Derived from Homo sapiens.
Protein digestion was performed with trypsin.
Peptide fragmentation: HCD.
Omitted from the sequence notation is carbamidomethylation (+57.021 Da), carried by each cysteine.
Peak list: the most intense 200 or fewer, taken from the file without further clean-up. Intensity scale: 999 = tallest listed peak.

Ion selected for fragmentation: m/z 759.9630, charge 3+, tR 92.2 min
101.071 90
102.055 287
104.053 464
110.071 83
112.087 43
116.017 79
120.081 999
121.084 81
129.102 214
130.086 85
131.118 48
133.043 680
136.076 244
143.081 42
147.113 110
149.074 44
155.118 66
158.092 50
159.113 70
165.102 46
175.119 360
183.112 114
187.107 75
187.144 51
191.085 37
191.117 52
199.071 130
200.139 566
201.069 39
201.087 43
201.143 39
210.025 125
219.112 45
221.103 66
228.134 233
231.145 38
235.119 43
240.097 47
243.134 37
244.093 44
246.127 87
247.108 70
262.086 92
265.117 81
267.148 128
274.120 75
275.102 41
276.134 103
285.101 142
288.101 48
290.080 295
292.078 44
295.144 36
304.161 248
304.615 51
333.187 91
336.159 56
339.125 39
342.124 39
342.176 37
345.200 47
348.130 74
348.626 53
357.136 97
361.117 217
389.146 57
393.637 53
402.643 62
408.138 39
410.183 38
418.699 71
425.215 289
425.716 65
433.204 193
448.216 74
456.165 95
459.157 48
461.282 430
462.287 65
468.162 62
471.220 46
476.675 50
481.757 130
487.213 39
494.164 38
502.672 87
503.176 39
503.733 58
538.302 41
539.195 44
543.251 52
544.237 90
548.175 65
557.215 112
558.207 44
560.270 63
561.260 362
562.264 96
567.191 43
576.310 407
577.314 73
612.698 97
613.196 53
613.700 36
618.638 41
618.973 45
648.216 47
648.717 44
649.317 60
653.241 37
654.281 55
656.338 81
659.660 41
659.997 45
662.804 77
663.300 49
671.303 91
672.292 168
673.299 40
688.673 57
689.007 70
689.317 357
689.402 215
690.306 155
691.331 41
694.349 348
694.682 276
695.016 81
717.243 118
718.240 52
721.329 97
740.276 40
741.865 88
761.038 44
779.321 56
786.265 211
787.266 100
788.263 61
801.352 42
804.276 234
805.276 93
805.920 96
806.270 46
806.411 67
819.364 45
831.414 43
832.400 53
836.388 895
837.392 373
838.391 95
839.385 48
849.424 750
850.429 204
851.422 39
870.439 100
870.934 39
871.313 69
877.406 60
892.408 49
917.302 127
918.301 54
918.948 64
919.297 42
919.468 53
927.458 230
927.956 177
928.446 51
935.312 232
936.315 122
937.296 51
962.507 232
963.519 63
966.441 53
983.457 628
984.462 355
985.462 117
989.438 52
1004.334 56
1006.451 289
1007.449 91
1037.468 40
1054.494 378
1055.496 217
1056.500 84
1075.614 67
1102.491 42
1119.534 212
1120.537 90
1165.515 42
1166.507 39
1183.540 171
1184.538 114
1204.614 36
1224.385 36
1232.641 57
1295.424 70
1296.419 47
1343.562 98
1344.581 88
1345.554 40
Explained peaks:
175.12 → y(1) +R
304.16 → y(2) +E
433.20 → y(3) +E
561.26 → y(4) +Q
689.32 → y(5) +Q
836.39 → y(6) +F
418.70 → y(6)(2+)
983.46 → y(7) +F
1054.49 → y(8) +A
1183.54 → y(9) +E
1343.56 → y(10) +C
672.29 → y(10)(2+)
285.10 → b(2) +M[Oxidation]H
342.12 → b(3) +G
456.17 → b(4) +N
557.22 → b(5) +T
717.24 → b(6) +C
804.28 → b(7) +S
402.64 → b(7)(2+)
935.31 → b(8) +M
468.16 → b(8)(2+)
548.18 → b(9)(2+) +C
1224.39 → b(10) +E
612.70 → b(10)(2+)
1295.42 → b(11) +A
648.22 → b(11)(2+)
158.09 → y(1)-NH3
543.25 → y(4)-H2O
544.24 → y(4)-NH3
671.30 → y(5)-H2O
336.16 → y(5)-H2O(2+)
819.36 → y(6)-NH3
410.18 → y(6)-NH3(2+)
966.44 → y(7)-NH3
1037.47 → y(8)-NH3
1165.52 → y(9)-H2O
221.10 → b(2)-CH4SO
653.24 → b(6)-CH4SO
740.28 → b(7)-CH4SO
786.27 → b(7)-H2O
393.64 → b(7)-H2O(2+)
871.31 → b(8)-CH4SO
917.30 → b(8)-H2O
459.16 → b(8)-H2O(2+)
191.12 → AF-CO internal
201.09 → EA internal
219.11 → AF internal
262.09 → TC internal
267.15 → FF-CO internal
276.13 → FQ internal
290.08 → CE internal
292.08 → MC internal
295.14 → FF internal
361.12 → CEA internal
101.07 → imm(Q)
102.06 → imm(E)
104.05 → imm(M)
110.07 → imm(H)
112.09 → imm(R-NH3)
120.08 → imm(F)
133.04 → imm(C(cam))
121.08 → imm(F) iso1
562.26 → y(4) iso1
613.20 → b(10)(2+) iso1
613.70 → b(10)(2+) iso2
648.72 → b(11)(2+) iso1
718.24 → b(6) iso1
787.27 → b(7)-H2O iso1
788.26 → b(7)-H2O iso2
805.28 → b(7) iso1
837.39 → y(6) iso1
838.39 → y(6) iso2
918.30 → b(8)-H2O iso1
919.30 → b(8)-H2O iso2
936.32 → b(8) iso1
984.46 → y(7) iso1
985.46 → y(7) iso2
1055.50 → y(8) iso1
1056.50 → y(8) iso2
1184.54 → y(9) iso1
1296.42 → b(11) iso1
Putative peptide: M[Oxidation]HGNTCSMCEAFFQQEER, probability 99%
PTMs: oxidation on M1 | Elemental formula: C91H136N28O33S4 | Error: -1.6 ppm | Matched intensity: 52% | Backbone bonds with an ion: 16 of 17 | Protein: Serine protease inhibitor Kazal-type 5 (SPINK5, Q9NQ38) | Organism: Homo sapiens